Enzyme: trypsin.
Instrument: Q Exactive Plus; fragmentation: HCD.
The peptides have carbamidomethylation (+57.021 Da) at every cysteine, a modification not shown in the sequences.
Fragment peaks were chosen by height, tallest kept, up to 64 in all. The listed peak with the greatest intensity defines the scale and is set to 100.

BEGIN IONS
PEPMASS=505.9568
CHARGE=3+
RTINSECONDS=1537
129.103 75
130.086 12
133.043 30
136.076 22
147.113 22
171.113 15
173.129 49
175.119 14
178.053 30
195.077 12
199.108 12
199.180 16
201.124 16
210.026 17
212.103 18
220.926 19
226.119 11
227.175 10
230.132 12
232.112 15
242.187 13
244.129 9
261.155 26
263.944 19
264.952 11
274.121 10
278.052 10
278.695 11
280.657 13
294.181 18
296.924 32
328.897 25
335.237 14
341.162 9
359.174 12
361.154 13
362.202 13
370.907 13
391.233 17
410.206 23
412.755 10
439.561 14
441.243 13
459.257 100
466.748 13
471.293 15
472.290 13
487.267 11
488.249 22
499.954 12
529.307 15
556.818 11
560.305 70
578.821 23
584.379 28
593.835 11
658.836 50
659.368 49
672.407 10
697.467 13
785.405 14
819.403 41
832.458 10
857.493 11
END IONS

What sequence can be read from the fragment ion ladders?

At charge 3+, a precursor m/z of 505.9568 gives a neutral mass of 1514.849 Da.

From the C-terminus, the y series, with water plus one proton (19.018) as its origin:
y1 147.113: +128.095 = K
y2 261.155: +114.042 = N
y3 362.202: +101.047 = T
y4 459.257: +97.055 = P
y5 560.305: +101.048 = T
y6 659.368: +99.063 = V
y7 819.403: +160.035 = C(+57.02)
Going from the last y ion to the whole peptide (MH+): 696.45 = residues not identified by this step

Start at 1.007 (a proton) and follow the b series from the N-terminus:
b2 242.187: +241.180 = possibly K + L/I (order not shown)
b4 471.293: +229.106 = possibly Q + T (order not shown)
b5 584.379: +113.086 = L/I
b6 697.467: +113.088 = L/I
b7 857.493: +160.026 = C(+57.02)

What the steps support is {241.180}{229.106}LLCVTPTNK; they leave the rest open. Mass does not tell L from I, so L stands for either.

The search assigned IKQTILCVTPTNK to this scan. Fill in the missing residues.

241.180: IK, 241.179 by calculation
229.106: QT, 229.106 by calculation
Peptide mass: 1514.849 Da (calculated).

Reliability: confident, 99%
Peak assignments:
* 129.103 = y1-H2O
* 130.086 = y1-NH3
* 133.043 = imm. C(cam)
* 147.113 = y1
* 230.132 = y4++
* 242.187 = b2
* 244.129 = y2-NH3
* 261.155 = y2
* 280.657 = y5++
* 361.154 = internal CVT
* 362.202 = y3
* 410.206 = y7++
* 441.243 = y4-H2O
* 459.257 = y4
* 466.748 = y8++
* 471.293 = b4
* 499.954 = precursor-H2O+++
* 529.307 = b9++
* 560.305 = y5
* 584.379 = b5
* 659.368 = y6
* 697.467 = b6
* 819.403 = y7
* 857.493 = b7